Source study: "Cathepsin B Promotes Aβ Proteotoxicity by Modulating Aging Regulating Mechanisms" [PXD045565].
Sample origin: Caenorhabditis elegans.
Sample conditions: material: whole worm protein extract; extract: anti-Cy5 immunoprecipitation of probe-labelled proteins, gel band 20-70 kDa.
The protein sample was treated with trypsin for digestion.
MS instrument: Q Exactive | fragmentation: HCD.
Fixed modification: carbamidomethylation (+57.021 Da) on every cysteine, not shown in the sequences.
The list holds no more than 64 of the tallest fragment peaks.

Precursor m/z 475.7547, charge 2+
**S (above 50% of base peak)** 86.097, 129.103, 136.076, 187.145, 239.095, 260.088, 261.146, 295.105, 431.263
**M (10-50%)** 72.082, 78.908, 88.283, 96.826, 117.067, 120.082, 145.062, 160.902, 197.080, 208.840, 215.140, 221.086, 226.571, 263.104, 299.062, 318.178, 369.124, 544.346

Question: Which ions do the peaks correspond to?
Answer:
ion	m/z
y3	318.178
y4	431.263
y5	544.346
b2	145.062
b3	260.088
y1-H2O	129.103
a2	117.067
Imm-L/I	86.097
Imm-F	120.082

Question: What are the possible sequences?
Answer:
* SGDFIIGNK [very high]

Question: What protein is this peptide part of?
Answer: Glutathione S-transferase P 10 (gst-10, Q9N4X8), residues 138 to 146.

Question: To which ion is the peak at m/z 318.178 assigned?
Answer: The ion y3 gives the peak at m/z 318.178; it corresponds to the last 3 residues (GNK), charge 1+.

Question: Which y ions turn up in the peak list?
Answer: y3, y4 and y5.